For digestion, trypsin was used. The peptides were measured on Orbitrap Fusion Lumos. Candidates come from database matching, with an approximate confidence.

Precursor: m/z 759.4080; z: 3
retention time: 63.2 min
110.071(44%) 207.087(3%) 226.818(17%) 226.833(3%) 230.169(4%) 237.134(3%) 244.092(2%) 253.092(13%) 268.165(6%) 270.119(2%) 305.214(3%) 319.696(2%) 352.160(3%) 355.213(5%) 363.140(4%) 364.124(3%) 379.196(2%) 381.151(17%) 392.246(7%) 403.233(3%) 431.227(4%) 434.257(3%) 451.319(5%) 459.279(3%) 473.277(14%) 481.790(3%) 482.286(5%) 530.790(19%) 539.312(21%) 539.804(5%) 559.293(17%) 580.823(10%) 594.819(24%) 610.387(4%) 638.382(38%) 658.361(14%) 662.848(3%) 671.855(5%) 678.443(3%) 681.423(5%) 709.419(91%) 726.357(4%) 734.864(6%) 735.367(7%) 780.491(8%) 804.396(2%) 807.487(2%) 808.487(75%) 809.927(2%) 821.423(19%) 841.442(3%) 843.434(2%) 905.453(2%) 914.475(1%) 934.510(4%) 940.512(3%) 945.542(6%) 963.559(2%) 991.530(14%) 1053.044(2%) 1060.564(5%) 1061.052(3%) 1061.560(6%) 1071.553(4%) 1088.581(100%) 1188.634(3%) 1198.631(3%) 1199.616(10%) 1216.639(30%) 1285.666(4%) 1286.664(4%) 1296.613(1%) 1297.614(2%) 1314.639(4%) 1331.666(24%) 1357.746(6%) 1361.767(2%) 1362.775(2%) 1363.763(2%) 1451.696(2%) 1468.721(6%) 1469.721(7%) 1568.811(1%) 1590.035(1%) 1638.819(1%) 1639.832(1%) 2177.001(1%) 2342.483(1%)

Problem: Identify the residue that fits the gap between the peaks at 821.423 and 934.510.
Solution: Measured gap 113.087 versus residue mass 113.084: a match to leucine or isoleucine (L/I).

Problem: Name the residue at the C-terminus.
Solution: R (arginine).

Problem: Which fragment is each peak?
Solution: 559.293 y5; 658.361 y6; 821.423 y7; 934.510 y8; 991.530 y9; 1088.581 y10; 1216.639 y11; 1331.666 y12; 1468.721 y13; 734.864 y13(2+); 1638.819 y15; 392.246 b1; 539.312 b2; 638.382 b3; 709.419 b4; 808.487 b5; 945.542 b6; 473.277 b6(2+); 1060.564 b7; 530.790 b7(2+); 1188.634 b8; 594.819 b8(2+); 671.855 b10(2+); 809.927 b12(2+); 804.396 y7-NH3; 1071.553 y10-NH3; 1199.616 y11-NH3; 1314.639 y12-NH3; 1451.696 y13-NH3; 726.357 y13-NH3(2+); 662.848 b10-H2O(2+); 610.387 a3; 681.423 a4; 780.491 a5; 237.134 internal VH; 244.092 internal N(deam)Q; 253.092 internal HN(deam); 268.165 internal PGL; 352.160 internal VHN(deam); 381.151 internal HN(deam)Q; 431.227 internal PGLY; 110.071 Imm-H; 305.214 cleaved tag; 735.367 y13(2+) iso1; 1061.560 b7 iso1; 1469.721 y13 iso1; 1639.832 y15 iso1

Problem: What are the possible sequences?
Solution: (tmtpro)-SFVAVHN(deam)QPGLYVGQQAR, probability 99%